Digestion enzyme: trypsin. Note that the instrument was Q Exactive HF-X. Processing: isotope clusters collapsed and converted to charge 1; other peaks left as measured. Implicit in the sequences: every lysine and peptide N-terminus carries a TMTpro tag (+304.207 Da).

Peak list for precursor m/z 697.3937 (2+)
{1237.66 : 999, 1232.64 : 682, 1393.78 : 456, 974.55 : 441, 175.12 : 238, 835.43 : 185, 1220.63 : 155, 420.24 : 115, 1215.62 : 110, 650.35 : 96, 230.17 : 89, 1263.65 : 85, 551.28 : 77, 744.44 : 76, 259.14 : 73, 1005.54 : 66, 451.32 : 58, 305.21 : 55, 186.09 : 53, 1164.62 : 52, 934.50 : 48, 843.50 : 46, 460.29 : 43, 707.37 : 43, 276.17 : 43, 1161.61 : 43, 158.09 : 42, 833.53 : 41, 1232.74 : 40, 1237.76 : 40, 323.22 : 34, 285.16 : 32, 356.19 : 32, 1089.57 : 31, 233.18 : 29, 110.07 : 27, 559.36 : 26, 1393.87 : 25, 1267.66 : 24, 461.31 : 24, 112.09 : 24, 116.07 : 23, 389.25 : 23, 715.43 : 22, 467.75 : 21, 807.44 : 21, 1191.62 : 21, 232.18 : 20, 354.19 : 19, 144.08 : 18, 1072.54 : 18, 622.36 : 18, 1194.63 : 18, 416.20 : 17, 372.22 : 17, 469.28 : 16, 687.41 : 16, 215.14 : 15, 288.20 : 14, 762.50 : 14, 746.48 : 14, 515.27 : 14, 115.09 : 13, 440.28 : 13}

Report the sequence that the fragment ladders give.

The precursor has m/z 697.3937 and charge 2+, which gives a neutral mass of 1392.773 Da.

The y series is read from the C-terminus and starts from water plus a proton (19.018):
y1 175.12: +156.10 = R
y2 276.17: +101.05 = T
y3 389.25: +113.08 = L/I
y4 460.29: +71.04 = A
y5 559.36: +99.07 = V
y6 687.41: +128.05 = Q
y7 744.44: +57.03 = G
y8 843.50: +99.06 = V
y9 974.55: +131.05 = M
Step from the final y ion to the whole peptide (MH+): 419.23 = D with the terminal +304.21

b series, N-terminal end first, starting from the mass of a proton (1.007):
b1 420.24: +419.23 = D with the terminal +304.21
b2 551.28: +131.04 = M
b3 650.35: +99.07 = V
b4 707.37: +57.02 = G
b5 835.43: +128.06 = Q
b6 934.50: +99.07 = V
b7 1005.54: +71.04 = A
What is left from the last b ion to MH+ less water: 370.23 = unidentified residues

The spectrum matches DMVGQVAITR, whose calculated mass is 1392.772 Da. The masses do not tell L from I, so that choice is not read from the ladders.

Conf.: 99%
Fragment annotation: {"Imm-R-NH3": 112.09, "y1-NH3": 158.09, "y1": 175.12, "y2-NH3": 259.14, "y2": 276.17, "internal VGQ": 285.16, "tag ion": 305.21, "internal GQVA": 356.19, "y3-NH3": 372.22, "y3": 389.25, "internal MVGQ": 416.20, "b1": 420.24, "y4": 460.29, "b2": 551.28, "y5": 559.36, "a3": 622.36, "b3": 650.35, "y6": 687.41, "b4": 707.37, "y7": 744.44, "a5": 807.44, "b5": 835.43, "y8": 843.50, "b6": 934.50, "y9": 974.55, "b7": 1005.54, "prec": 1393.78}